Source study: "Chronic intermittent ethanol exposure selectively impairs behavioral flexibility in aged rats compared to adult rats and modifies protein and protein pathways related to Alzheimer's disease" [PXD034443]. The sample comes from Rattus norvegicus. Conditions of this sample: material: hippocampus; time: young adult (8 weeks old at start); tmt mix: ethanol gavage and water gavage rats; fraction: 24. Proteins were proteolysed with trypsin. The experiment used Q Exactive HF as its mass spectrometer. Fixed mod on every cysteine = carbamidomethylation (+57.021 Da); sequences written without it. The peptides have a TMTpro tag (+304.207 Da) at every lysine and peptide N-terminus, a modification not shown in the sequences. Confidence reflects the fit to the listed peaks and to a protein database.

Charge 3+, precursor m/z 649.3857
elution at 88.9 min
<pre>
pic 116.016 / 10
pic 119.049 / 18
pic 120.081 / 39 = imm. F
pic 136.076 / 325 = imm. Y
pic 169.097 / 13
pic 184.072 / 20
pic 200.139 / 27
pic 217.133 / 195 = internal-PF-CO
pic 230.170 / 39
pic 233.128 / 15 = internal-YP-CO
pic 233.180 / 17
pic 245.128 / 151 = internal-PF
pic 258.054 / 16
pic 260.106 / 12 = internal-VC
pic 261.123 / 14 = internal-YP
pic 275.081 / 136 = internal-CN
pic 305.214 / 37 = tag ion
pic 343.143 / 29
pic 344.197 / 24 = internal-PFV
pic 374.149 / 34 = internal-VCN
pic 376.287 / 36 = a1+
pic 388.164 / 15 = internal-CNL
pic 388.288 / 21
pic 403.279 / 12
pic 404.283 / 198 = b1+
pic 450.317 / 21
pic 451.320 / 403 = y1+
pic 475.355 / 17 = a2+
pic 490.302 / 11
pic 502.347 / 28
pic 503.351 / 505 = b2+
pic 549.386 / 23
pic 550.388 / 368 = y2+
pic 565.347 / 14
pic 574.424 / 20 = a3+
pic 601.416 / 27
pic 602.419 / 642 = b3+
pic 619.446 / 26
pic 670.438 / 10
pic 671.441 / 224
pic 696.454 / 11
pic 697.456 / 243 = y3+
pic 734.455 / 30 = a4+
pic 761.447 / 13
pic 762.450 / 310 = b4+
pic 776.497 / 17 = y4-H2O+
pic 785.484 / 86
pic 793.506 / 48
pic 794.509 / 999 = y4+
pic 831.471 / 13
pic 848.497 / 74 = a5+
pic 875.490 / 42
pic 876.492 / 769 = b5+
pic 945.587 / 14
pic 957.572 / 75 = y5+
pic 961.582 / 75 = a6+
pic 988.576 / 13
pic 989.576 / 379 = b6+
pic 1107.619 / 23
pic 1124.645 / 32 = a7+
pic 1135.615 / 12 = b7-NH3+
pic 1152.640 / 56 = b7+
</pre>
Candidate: VVVCNLYPFVK
ID confidence: 0.99
Precursor mass error: -0.2 ppm; Matched intensity: 88%; Backbone bonds with an ion: 10 of 10; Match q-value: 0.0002; Protein match: Bifunctional purine biosynthesis protein ATIC (Atic, O35567); Protein positions: 98-108; Species: Rattus norvegicus; Measured neutral mass: 1945.135 Da